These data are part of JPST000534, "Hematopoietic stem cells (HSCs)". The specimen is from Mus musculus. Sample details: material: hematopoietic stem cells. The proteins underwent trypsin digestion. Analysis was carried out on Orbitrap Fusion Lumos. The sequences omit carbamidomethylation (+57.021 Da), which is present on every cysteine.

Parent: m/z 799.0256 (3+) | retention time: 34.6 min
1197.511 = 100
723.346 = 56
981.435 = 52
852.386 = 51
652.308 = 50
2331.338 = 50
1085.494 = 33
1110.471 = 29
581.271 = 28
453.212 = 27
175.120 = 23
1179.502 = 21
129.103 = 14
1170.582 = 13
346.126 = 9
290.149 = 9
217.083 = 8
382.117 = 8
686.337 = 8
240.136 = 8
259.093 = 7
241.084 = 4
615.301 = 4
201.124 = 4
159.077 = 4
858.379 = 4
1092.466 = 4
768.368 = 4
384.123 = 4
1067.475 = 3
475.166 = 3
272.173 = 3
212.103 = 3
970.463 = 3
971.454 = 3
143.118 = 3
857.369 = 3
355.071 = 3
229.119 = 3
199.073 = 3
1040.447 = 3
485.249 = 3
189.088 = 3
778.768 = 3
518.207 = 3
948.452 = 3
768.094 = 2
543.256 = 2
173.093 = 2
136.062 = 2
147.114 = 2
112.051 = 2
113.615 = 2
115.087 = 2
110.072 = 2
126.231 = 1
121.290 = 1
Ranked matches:
- VEKEEAGGGGGGGISEEEAAQYDR [99%]
Bonds covered: 15 of 23 | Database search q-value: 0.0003 | Taxon: Mus musculus
Peaks accounted for:
175.12  y1
290.15  y2
453.21  y3
581.27  y4
652.31  y5
723.35  y6
852.39  y7
981.44  y8
1110.47  y9
1197.51  y10
229.12  b2
615.30  b5
686.34  b6
971.45  b11
1085.49  b13
543.26  b13^2
1092.47  y9-H2O
1179.50  y10-H2O
1067.48  b13-H2O
201.12  a2
189.09  SE-CO internal
199.07  SE-H2O internal
217.08  SE internal
241.08  EE-H2O internal
259.09  EE internal
346.13  SEE internal
475.17  SEEE internal